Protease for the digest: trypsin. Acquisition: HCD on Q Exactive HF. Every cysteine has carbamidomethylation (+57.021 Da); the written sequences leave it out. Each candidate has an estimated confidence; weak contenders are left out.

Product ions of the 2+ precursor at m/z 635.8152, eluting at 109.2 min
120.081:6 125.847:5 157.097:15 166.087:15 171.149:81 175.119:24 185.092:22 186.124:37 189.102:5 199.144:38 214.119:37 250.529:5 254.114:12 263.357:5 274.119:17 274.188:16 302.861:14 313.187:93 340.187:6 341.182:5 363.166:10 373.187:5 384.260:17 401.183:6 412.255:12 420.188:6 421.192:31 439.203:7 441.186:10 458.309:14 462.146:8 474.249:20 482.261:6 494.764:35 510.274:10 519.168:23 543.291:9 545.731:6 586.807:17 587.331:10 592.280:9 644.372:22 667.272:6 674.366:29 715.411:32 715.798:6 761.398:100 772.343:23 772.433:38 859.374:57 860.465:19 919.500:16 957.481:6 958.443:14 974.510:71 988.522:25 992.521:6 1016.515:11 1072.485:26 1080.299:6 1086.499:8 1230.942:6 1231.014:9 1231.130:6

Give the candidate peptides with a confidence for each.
{"VVNVSSIMS[Phospho]VR": "99%"}

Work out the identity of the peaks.
175.119 is y1, 274.188 is y2, 441.186 is y3, 772.343 is y6, 859.374 is y7, 958.443 is y8, 1072.485 is y9, 199.144 is b2, 313.187 is b3, 412.255 is b4, 474.249 is y4-H3PO4, 587.331 is y5-H3PO4, 674.366 is y6-H3PO4, 761.398 is y7-H3PO4, 860.465 is y8-H3PO4, 974.510 is y9-H3PO4, 482.261 is b5-NH3, 171.149 is a2, 384.260 is a4, 186.124 is int. VN-CO, 214.119 is int. VN

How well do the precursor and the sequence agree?
Computed m/z 635.8149, giving +0.5 ppm error.

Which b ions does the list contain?
b2, b3 and b4.

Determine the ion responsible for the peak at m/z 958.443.
m/z 958.443 = y8; the last 8 residues (VSSIMSVR), charge 1+.